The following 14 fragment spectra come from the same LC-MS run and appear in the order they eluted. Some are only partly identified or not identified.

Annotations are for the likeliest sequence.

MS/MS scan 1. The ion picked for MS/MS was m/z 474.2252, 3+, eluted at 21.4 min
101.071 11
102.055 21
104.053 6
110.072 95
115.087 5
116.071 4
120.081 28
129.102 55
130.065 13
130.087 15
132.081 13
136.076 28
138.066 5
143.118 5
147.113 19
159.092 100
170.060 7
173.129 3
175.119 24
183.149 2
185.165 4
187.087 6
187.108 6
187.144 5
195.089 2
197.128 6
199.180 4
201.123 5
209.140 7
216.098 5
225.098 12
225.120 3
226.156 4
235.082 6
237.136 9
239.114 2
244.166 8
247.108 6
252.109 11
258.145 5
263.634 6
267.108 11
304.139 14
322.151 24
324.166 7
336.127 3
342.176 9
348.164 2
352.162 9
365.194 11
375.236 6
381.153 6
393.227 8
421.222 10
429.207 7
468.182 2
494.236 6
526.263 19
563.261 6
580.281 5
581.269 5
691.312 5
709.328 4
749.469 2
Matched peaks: 342.176 [y3+ +HVS] | 429.207 [y4+ +S] | 526.263 [y5+ +P] | 263.634 [y5++] | 365.194 [b3+ +INH] | 494.236 [b4+ +E] | 581.269 [b5+ +S] | 709.328 [b6+ +Q] | 187.108 [y2-H2O+] | 324.166 [y3-H2O+] | 348.164 [b3-NH3+] | 563.261 [b5-H2O+] | 691.312 [b6-H2O+] | 304.139 [PSH-H2O internal] | 322.151 [PSH internal] | 381.153 [NHE internal] | 421.222 [PSHV internal] | 468.182 [NHES internal] | 101.071 [imm. Q] | 102.055 [imm. E] | 110.072 [imm. H] | 159.092 [imm. W]
Matches:
- INHESQWPSHVS (secure, 99%)
Modifications: none
Calculated mass: 1419.6531 Da
Explained intensity: 49%
Cleavages seen: 7 of 11
Peptide ends: one end was not made by the enzyme

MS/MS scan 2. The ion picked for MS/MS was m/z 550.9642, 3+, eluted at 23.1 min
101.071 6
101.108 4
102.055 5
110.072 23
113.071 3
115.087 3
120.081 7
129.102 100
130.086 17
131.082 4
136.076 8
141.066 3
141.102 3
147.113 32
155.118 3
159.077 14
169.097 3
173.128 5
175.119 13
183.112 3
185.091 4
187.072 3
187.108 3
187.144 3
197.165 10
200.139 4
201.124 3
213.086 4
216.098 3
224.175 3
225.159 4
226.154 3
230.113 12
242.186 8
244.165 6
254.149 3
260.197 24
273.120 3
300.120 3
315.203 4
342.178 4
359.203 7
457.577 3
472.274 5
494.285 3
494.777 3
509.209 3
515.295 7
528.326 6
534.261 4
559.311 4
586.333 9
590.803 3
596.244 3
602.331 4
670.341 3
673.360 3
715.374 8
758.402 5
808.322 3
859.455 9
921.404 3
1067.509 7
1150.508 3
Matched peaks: 147.113 [y1+ +K] | 260.197 [y2+ +I] | 472.274 [y4+ +PD] | 559.311 [y5+ +S] | 758.402 [y7+ +AQ] | 1067.509 [y10+ +N(+0.98)GH] | 534.261 [y10++] | 590.803 [y11++ +L] | 242.186 [b2+ +KI] | 129.102 [y1-H2O+] | 130.086 [y1-NH3+] | 670.341 [y6-NH3+] | 224.175 [b2-H2O+] | 225.159 [b2-NH3+] | 101.108 [a1+] | 230.113 [SAA internal] | 300.120 [SPD internal] | 101.071 [imm. Q] | 110.072 [imm. H]
Matches:
- KISAALN(+0.98)GHAQSPDIK (probable, 95%)
Modifications: deamidation on N7
Calculated mass: 1649.8737 Da
Explained intensity: 55%
Cleavages seen: 8 of 15

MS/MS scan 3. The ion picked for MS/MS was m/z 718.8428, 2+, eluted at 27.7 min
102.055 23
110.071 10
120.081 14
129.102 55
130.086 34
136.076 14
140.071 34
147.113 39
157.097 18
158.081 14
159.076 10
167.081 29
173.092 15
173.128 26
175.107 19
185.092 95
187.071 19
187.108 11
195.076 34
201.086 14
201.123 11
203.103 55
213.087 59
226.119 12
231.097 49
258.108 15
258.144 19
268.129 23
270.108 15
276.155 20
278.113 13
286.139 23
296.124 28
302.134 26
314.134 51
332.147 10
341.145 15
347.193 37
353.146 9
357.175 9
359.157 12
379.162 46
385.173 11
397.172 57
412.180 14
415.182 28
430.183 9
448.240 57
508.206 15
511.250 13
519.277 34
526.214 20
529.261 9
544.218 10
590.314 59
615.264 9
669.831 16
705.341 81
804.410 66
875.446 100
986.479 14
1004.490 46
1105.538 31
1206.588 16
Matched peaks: 147.113 [y1+ +K] | 276.155 [y2+ +E] | 347.193 [y3+ +A] | 448.240 [y4+ +T] | 519.277 [y5+ +A] | 590.314 [y6+ +A] | 705.341 [y7+ +D] | 804.410 [y8+ +V] | 875.446 [y9+ +A] | 1004.490 [y10+ +E] | 1105.538 [y11+ +T] | 1206.588 [y12+ +T] | 231.097 [b2+ +ET] | 332.147 [b3+ +T] | 129.102 [y1-H2O+] | 130.086 [y1-NH3+] | 258.144 [y2-H2O+] | 986.479 [y10-H2O+] | 213.087 [b2-H2O+] | 314.134 [b3-H2O+] | 415.182 [b4-H2O+] | 615.264 [b6-H2O+] | 102.055 [a1+] | 203.103 [a2+] | 159.076 [DA-CO internal] | 173.092 [AT internal] | 187.071 [DA internal] | 201.086 [EA internal] | 258.108 [DAA internal] | 286.139 [AVD internal] | 302.134 [TEA internal] | 357.175 [AVDA internal] | 359.157 [DAAT internal]
Matches:
- ETTTEAVDAATAEK (secure, 99%)
Modifications: none
Calculated mass: 1435.6678 Da
Explained intensity: 63%
Cleavages seen: 12 of 13
Peptide ends: one end was not made by the enzyme

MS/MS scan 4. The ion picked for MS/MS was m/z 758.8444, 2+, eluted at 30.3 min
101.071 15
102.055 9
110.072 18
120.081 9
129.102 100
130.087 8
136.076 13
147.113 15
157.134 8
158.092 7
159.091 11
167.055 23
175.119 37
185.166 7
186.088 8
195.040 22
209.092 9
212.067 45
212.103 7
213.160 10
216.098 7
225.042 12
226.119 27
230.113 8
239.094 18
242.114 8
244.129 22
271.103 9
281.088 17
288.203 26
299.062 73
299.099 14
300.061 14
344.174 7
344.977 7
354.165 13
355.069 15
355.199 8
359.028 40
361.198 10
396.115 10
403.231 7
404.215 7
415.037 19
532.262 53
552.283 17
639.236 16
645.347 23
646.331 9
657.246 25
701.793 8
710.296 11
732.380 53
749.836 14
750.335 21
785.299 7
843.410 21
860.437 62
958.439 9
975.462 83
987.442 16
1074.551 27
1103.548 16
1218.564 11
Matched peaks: 175.119 [y1+ +R] | 361.198 [y2+ +W] | 532.262 [y4+ +GN] | 645.347 [y5+ +L] | 732.380 [y6+ +S] | 860.437 [y7+ +Q] | 975.462 [y8+ +D] | 552.283 [y9++ +K] | 212.067 [b2+ +N(-17.03)N] | 299.099 [b3+ +S] | 657.246 [b6+ +DKD] | 785.299 [b7+ +Q] | 158.092 [y1-NH3+] | 344.174 [y2-NH3+] | 843.410 [y7-NH3+] | 958.439 [y8-NH3+] | 195.040 [b2-NH3+] | 281.088 [b3-H2O+] | 396.115 [b4-H2O+] | 639.236 [b6-H2O+] | 271.103 [a3+] | 749.836 [precursor-H2O++] | 750.335 [precursor-NH3++] | 216.098 [QS internal] | 244.129 [DK internal] | 101.071 [imm. Q] | 159.091 [imm. W]
Matches:
- N(-17.03)NSDKDQSLGNWR (outside chance, 35%)
- NN(-17.03)SDKDQSLGNWR (outside chance, 35%)
Positional isomers that this scan does not fully resolve.

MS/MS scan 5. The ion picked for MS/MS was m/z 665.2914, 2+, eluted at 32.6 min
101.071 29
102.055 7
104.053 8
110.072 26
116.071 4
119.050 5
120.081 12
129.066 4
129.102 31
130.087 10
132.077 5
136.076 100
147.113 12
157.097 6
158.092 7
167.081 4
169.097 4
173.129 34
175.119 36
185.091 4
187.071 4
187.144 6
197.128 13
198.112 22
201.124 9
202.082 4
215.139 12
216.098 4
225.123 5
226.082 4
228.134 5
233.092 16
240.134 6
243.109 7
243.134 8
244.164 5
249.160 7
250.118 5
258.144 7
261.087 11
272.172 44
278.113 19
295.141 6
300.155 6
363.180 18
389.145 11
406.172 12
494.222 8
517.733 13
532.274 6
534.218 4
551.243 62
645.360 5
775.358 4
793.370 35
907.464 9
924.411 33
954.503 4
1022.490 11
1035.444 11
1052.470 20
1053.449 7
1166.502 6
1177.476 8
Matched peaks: 175.119 [y1+ +R] | 363.180 [y3+ +GM] | 494.222 [y4+ +M] | 551.243 [y5+ +G] | 793.370 [y6+ +K(+114.03)] | 924.411 [y7+ +M] | 1052.470 [y8+ +Q] | 1166.502 [y9+ +N] | 278.113 [b2+ +YN] | 406.172 [b3+ +Q] | 158.092 [y1-NH3+] | 534.218 [y5-NH3+] | 1035.444 [y8-NH3+] | 261.087 [b2-NH3+] | 389.145 [b3-NH3+] | 250.118 [a2+] | 243.109 [NQ internal] | 300.155 [K(+114.03)G internal] | 101.071 [imm. Q] | 104.053 [imm. M] | 136.076 [imm. Y]
Matches:
- YNQMK(+114.03)GMGMR (probable, 90%)
Modifications: glutarylation on K5
Calculated mass: 1328.5675 Da
Explained intensity: 52%
Cleavages seen: 8 of 9

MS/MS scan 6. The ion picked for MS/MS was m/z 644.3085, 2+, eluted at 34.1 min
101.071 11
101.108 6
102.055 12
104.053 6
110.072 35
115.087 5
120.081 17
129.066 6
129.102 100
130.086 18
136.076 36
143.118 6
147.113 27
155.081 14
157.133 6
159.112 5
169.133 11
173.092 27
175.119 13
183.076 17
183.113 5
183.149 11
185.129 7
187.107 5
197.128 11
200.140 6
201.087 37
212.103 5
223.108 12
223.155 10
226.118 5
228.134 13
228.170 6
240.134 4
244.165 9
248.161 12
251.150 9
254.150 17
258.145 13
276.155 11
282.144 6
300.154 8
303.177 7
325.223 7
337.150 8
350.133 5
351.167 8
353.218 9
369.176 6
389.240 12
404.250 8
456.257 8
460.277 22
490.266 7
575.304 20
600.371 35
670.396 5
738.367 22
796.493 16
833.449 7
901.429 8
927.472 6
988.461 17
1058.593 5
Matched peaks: 147.113 [y1+ +K] | 276.155 [y2+ +E] | 389.240 [y3+ +L] | 460.277 [y4+ +A] | 575.304 [y5+ +N(+0.98)] | 738.367 [y6+ +Y] | 901.429 [y7+ +Y] | 988.461 [y8+ +S] | 201.087 [b2+ +EA] | 300.154 [b3+ +V] | 129.102 [y1-H2O+] | 130.086 [y1-NH3+] | 258.145 [y2-H2O+] | 183.076 [b2-H2O+] | 282.144 [b3-H2O+] | 369.176 [b4-H2O+] | 102.055 [a1+] | 173.092 [a2+] | 350.133 [YN(+0.98)A internal] | 101.108 [imm. K] | 136.076 [imm. Y]
Matches:
- EAVSYYN(+0.98)ALEK (secure, 99%)
Modifications: deamidation on N7
Calculated mass: 1286.6030 Da
Explained intensity: 51%
Cleavages seen: 9 of 10

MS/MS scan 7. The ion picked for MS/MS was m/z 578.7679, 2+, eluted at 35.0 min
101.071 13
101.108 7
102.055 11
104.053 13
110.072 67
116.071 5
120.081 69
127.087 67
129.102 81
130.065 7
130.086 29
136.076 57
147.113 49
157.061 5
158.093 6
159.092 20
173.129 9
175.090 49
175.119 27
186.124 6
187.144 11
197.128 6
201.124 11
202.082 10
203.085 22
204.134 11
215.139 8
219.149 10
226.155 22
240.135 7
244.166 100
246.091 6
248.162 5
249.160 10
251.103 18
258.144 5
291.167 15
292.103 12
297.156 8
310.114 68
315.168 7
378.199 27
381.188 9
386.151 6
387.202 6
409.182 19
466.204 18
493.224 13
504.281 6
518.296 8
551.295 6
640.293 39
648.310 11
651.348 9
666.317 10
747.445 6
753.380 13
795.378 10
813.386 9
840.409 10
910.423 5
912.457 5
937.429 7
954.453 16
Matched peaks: 147.113 [y1+ +K] | 204.134 [y2+ +G] | 291.167 [y3+ +S] | 378.199 [y4+ +S] | 493.224 [y5+ +D] | 640.293 [y6+ +F] | 753.380 [y7+ +I] | 840.409 [y8+ +S] | 954.453 [y9+ +N] | 203.085 [b2+ +AM] | 129.102 [y1-H2O+] | 130.086 [y1-NH3+] | 186.124 [y2-H2O+] | 937.429 [y9-NH3+] | 386.151 [b4-H2O+] | 175.090 [a2+] | 297.156 [NSI-H2O internal] | 315.168 [NSI internal] | 101.108 [imm. K] | 104.053 [imm. M] | 120.081 [imm. F]
Matches:
- AMNSIFDSSGK (secure, 99%)
Modifications: none
Calculated mass: 1155.5230 Da
Explained intensity: 40%
Cleavages seen: 9 of 10
Peptide ends: one end was not made by the enzyme

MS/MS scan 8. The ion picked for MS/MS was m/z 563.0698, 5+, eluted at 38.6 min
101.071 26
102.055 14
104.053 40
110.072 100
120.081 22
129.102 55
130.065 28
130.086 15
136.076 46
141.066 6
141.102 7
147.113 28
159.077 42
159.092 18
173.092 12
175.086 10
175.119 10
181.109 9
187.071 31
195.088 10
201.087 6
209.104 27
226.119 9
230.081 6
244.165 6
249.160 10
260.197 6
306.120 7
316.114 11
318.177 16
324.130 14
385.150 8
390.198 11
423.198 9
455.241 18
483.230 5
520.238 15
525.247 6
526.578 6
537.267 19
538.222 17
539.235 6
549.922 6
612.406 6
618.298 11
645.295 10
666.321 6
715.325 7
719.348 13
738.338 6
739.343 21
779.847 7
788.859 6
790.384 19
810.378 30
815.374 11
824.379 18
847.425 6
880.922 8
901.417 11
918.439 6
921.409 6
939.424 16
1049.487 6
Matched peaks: 147.113 [y1+ +K] | 318.177 [y3+ +GN] | 455.241 [y4+ +H] | 618.298 [y5+ +Y] | 719.348 [y6+ +T] | 790.384 [y7+ +A] | 918.439 [y8+ +Q] | 1049.487 [y9+ +M] | 525.247 [y9++] | 209.104 [b2+ +HA] | 324.130 [b3+ +D] | 423.198 [b4+ +V] | 538.222 [b5+ +D] | 666.321 [b6+ +K] | 645.295 [b12++] | 738.338 [b13++ +W] | 788.859 [b14++ +T] | 824.379 [b15++ +A] | 549.922 [b15+++] | 880.922 [b16++ +L] | 129.102 [y1-H2O+] | 130.086 [y1-NH3+] | 901.417 [y8-NH3+] | 306.120 [b3-H2O+] | 779.847 [b14-H2O++] | 815.374 [b15-H2O++] | 181.109 [a2+] | 159.077 [AD-CO internal] | 173.092 [TA internal] | 187.071 [AD internal] | 195.088 [HG internal] | 101.071 [imm. Q] | 104.053 [imm. M] | 110.072 [imm. H] | 136.076 [imm. Y] | 159.092 [imm. W]
Matches:
- HADVDKQDSVHGWTALMQATYHGNK with an M+2 precursor (secure, 99%)
Modifications: none
Calculated mass: 2808.3038 Da
Explained intensity: 69%
Cleavages seen: 17 of 24

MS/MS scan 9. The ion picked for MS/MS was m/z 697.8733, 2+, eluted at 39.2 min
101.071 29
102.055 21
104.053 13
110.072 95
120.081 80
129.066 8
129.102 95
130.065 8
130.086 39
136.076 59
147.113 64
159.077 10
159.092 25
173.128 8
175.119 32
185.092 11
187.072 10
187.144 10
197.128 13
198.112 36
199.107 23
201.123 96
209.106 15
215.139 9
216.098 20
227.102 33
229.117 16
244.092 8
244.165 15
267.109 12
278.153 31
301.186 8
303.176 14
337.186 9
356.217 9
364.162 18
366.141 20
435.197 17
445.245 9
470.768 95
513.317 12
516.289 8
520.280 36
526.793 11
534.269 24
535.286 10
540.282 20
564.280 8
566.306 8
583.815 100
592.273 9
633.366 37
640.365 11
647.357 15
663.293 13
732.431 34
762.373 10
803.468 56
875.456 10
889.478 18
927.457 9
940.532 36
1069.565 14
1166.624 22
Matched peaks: 147.113 [y1+ +K] | 278.153 [y2+ +M] | 520.280 [y3+ +K(+114.03)] | 633.366 [y4+ +L] | 732.431 [y5+ +V] | 803.468 [y6+ +A] | 940.532 [y7+ +H] | 470.768 [y7++] | 1069.565 [y8+ +E] | 535.286 [y8++] | 1166.624 [y9+ +P] | 583.815 [y9++] | 640.365 [y10++ +L] | 229.117 [b2+ +DL] | 592.273 [b5+ +PEH] | 762.373 [b7+ +AV] | 875.456 [b8+ +L] | 129.102 [y1-H2O+] | 130.086 [y1-NH3+] | 201.123 [a2+] | 564.280 [a5+] | 199.107 [PE-CO internal] | 227.102 [PE internal] | 267.109 [EH internal] | 356.217 [LK(+114.03) internal] | 364.162 [PEH internal] | 435.197 [PEHA internal] | 534.269 [PEHAV internal] | 102.055 [imm. E] | 104.053 [imm. M] | 110.072 [imm. H]
Matches:
- DLPEHAVLK(+114.03)MK (probable, 90%)
Modifications: glutarylation on K9
Calculated mass: 1393.7275 Da
Explained intensity: 65%
Cleavages seen: 10 of 10

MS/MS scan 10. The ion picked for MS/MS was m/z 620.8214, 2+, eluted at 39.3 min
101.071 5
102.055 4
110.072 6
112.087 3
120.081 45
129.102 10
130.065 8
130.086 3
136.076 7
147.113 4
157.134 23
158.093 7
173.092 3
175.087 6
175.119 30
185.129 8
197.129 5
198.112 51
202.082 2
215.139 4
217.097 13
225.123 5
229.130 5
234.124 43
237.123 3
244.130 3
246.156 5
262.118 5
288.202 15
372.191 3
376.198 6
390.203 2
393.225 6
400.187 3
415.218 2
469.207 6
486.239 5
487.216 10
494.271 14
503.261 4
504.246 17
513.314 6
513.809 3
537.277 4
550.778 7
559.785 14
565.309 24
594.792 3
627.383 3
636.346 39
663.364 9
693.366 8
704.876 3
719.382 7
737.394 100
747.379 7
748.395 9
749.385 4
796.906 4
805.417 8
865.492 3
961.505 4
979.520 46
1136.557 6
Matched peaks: 175.119 [y1+ +R] | 246.156 [y2+ +A] | 393.225 [y3+ +F] | 494.271 [y4+ +T] | 565.309 [y5+ +A] | 636.346 [y6+ +A] | 737.394 [y7+ +T] | 979.520 [y8+ +K(+114.03)] | 262.118 [b2+ +NF] | 504.246 [b3+ +K(+114.03)] | 158.093 [y1-NH3+] | 229.130 [y2-NH3+] | 376.198 [y3-NH3+] | 719.382 [y7-H2O+] | 961.505 [y8-H2O+] | 486.239 [b3-H2O+] | 487.216 [b3-NH3+] | 234.124 [a2+] | 173.092 [TA internal] | 244.130 [TAA internal] | 390.203 [FK(+114.03) internal] | 415.218 [K(+114.03)TA internal] | 112.087 [imm. R-NH3] | 120.081 [imm. F]
Matches:
- NFK(+114.03)TAATFAR (probable, 90%)
Modifications: glutarylation on K3
Calculated mass: 1239.6248 Da
Explained intensity: 59%
Cleavages seen: 8 of 9

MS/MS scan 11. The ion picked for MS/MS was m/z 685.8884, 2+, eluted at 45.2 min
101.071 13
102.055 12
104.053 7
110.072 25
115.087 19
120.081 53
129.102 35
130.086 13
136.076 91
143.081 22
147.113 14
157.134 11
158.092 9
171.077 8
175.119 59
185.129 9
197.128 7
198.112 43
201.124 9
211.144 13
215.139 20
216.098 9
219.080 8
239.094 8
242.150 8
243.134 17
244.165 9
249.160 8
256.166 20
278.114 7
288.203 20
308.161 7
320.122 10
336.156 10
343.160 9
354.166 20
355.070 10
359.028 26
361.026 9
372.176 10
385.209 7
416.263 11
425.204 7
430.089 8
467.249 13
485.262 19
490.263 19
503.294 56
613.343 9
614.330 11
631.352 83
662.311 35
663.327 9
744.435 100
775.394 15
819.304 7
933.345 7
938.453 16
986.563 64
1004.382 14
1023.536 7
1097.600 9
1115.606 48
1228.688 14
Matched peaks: 175.119 [y1+ +R] | 288.203 [y2+ +L] | 416.263 [y3+ +Q] | 503.294 [y4+ +S] | 631.352 [y5+ +Q] | 744.435 [y6+ +L] | 986.563 [y7+ +K(+114.03)] | 1115.606 [y8+ +E] | 1228.688 [y9+ +L] | 143.081 [b2+ +AA] | 256.166 [b3+ +L] | 385.209 [b4+ +E] | 158.092 [y1-NH3+] | 613.343 [y5-H2O+] | 614.330 [y5-NH3+] | 1097.600 [y8-H2O+] | 115.087 [a2+] | 157.134 [AL-CO internal] | 185.129 [AL internal] | 215.139 [LE-CO internal] | 216.098 [QS internal] | 242.150 [LQ internal] | 243.134 [LE internal] | 354.166 [EK(+114.03)-H2O internal] | 372.176 [EK(+114.03) internal] | 467.249 [LEK(+114.03)-H2O internal] | 485.262 [LEK(+114.03) internal] | 101.071 [imm. Q] | 102.055 [imm. E]
Matches:
- AALEK(+114.03)LQSQLR (probable, 90%)
Modifications: glutarylation on K5
Calculated mass: 1369.7565 Da
Explained intensity: 55%
Cleavages seen: 9 of 10

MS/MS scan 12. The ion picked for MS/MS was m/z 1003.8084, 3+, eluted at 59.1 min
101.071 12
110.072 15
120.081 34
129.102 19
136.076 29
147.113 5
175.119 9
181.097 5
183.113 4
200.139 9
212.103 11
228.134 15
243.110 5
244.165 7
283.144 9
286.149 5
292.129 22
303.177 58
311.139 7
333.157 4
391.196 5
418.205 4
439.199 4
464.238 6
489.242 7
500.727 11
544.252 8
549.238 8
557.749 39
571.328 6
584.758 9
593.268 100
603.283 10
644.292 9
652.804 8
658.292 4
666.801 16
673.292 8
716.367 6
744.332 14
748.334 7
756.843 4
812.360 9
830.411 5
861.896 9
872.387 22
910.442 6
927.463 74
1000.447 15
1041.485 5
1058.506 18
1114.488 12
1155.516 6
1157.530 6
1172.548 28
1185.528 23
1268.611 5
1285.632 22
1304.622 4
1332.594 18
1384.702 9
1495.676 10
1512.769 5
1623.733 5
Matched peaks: 175.119 [y1+ +R] | 243.110 [b3+ +GQG] | 1000.447 [b10+] | 500.727 [b10++] | 1114.488 [b12+ +GG] | 557.749 [b12++] | 1495.676 [b16+] | 549.238 [b12-NH3++] | 101.071 [imm. Q]
Matches:
- GQGSERANEAGGQVGPEAPRPPETSPEM(+15.99)R with an M+2 precursor (outside chance, 30%)

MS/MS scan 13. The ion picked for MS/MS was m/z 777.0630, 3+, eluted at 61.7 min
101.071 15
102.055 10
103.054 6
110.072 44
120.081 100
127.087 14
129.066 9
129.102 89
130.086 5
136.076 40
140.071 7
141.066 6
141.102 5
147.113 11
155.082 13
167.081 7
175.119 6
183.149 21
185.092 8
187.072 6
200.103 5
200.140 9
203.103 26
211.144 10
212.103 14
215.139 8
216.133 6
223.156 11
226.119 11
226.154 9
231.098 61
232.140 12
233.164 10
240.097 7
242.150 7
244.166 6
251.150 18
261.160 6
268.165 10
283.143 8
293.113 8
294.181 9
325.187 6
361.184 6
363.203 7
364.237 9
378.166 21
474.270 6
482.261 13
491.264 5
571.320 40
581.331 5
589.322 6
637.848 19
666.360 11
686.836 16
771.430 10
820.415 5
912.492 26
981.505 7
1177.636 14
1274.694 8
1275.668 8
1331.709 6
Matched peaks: 147.113 [y1+ +K] | 294.181 [y2+ +F] | 482.261 [y4+ +ST] | 581.331 [y5+ +V] | 912.492 [y8+ +PPH] | 686.836 [y12++] | 820.415 [y15++ +PLG] | 231.098 [b2+ +TE] | 378.166 [b3+ +F] | 129.102 [y1-H2O+] | 130.086 [y1-NH3+] | 491.264 [y9-H3PO4++] | 1177.636 [y11-H3PO4+] | 589.322 [y11-H3PO4++] | 1274.694 [y12-H3PO4+] | 637.848 [y12-H3PO4++] | 1331.709 [y13-H3PO4+] | 666.360 [y13-H3PO4++] | 771.430 [y15-H3PO4++] | 203.103 [a2+] | 101.071 [GA-CO internal] | 127.087 [GP-CO internal] | 129.066 [GA internal] | 155.082 [GP internal] | 183.149 [PL-CO internal] | 200.103 [GAA internal] | 211.144 [PL internal] | 233.164 [FL-CO internal] | 242.150 [LGA internal] | 261.160 [FL internal] | 268.165 [PLG internal] | 102.055 [imm. E] | 110.072 [imm. H] | 120.081 [imm. F]
Matches:
- TEFLGAAPLGPPVS(+79.97)PPHVSTFK (secure, 99%)
Modifications: phosphorylation on S14
Calculated mass: 2328.1555 Da
Explained intensity: 68%
Cleavages seen: 9 of 21

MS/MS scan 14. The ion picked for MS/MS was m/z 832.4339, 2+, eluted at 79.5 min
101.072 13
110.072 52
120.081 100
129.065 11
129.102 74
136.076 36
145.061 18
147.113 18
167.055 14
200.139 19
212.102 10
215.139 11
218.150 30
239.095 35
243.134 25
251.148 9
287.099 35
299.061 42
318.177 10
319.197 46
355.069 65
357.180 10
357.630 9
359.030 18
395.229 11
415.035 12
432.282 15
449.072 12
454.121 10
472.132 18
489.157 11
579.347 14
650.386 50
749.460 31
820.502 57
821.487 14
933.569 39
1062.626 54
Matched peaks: 147.113 [y1+ +K] | 218.150 [y2+ +A] | 319.197 [y3+ +T] | 432.282 [y4+ +L] | 579.347 [y5+ +F] | 650.386 [y6+ +A] | 749.460 [y7+ +V] | 933.569 [y9+ +LA] | 1062.626 [y10+ +E] | 489.157 [b5+] | 129.102 [y1-H2O+] | 200.139 [y2-H2O+] | 472.132 [b5-NH3+] | 215.139 [LT internal] | 243.134 [LE internal] | 287.099 [N(+0.98)GN internal] | 120.081 [imm. F]
Matches:
- DSN(+0.98)GNLELAVAFLTAK (probable, 85%)
- DSNGN(+0.98)LELAVAFLTAK (outside chance, 5%)
Modifications: deamidation on N3
Calculated mass: 1662.8465 Da
Explained intensity: 56%
Cleavages seen: 10 of 15

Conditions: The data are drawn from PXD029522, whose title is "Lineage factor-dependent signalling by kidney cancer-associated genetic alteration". Sample origin: Homo sapiens. The sample: material: cells; health: clear cell renal cell carcinoma; treatment: anti-HIF2A pull-down. The proteins were cleaved with trypsin. Tandem mass spectra were obtained on Q Exactive by means of HCD fragmentation.